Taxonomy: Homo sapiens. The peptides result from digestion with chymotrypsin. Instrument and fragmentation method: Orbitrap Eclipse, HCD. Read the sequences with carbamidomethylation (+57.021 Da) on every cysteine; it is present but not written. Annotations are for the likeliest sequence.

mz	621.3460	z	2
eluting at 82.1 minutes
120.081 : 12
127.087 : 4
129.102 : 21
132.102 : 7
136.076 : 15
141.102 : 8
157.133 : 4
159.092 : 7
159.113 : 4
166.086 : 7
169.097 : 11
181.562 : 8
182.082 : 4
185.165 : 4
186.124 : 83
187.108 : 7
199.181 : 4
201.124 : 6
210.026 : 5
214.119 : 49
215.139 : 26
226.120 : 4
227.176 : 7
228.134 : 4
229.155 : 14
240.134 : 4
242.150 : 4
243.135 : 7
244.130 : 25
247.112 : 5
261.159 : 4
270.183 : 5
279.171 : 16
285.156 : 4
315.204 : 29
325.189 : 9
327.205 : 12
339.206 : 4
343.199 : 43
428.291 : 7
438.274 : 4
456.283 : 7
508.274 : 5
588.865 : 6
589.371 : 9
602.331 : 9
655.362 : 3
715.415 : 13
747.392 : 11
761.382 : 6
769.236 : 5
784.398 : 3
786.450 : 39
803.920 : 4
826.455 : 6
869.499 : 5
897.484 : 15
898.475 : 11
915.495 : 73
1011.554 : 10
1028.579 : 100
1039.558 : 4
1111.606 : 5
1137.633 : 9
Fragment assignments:
132.102 → y1
186.124 → a2
214.119 → b2
215.139 → IE-CO internal
243.135 → IE internal
327.205 → b3
602.331 → y5
715.415 → y6
786.450 → y7
897.484 → y8-H2O
898.475 → y8-NH3
915.495 → y8
1011.554 → y9-NH3
1028.579 → y9
1039.558 → b9
Interpretation: NVIEALRENAL, probability 0.99
Chemical formula: C53H92N16O18
Intensity explained: 53%
Bond coverage: 7 of 10
Precursor neutral mass: 1240.677 Da
Order taken from the database: N1-V2, R7-N9